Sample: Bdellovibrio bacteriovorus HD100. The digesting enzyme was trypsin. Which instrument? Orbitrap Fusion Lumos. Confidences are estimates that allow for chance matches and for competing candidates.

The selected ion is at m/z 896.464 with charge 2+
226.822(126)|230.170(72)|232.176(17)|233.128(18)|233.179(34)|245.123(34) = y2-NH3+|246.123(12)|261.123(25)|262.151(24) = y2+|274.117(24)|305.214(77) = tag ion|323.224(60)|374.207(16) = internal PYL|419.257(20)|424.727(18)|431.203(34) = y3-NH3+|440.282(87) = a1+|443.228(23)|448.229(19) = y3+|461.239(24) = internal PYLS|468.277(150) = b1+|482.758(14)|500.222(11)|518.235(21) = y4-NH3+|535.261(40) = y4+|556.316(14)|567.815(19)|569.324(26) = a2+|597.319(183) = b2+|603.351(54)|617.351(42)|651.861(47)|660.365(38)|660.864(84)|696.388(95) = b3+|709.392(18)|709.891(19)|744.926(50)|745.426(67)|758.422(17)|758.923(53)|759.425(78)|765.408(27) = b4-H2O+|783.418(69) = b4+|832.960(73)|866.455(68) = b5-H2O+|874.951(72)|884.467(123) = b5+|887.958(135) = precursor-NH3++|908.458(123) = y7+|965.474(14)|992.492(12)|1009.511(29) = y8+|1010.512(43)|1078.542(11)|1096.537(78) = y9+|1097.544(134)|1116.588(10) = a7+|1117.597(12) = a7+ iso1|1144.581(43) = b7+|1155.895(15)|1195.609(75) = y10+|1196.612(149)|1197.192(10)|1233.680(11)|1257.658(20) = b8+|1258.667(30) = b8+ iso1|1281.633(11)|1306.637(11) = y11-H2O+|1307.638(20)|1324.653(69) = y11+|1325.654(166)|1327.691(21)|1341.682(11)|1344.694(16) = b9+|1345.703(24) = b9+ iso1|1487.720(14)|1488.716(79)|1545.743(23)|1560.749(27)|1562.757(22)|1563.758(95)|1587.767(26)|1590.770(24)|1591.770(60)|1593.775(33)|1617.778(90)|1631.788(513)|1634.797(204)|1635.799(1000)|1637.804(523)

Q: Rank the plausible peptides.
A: [TMTpro]-YEVSTPYLSWSR
Confidence: confident, 99%

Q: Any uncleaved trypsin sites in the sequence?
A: Zero missed sites.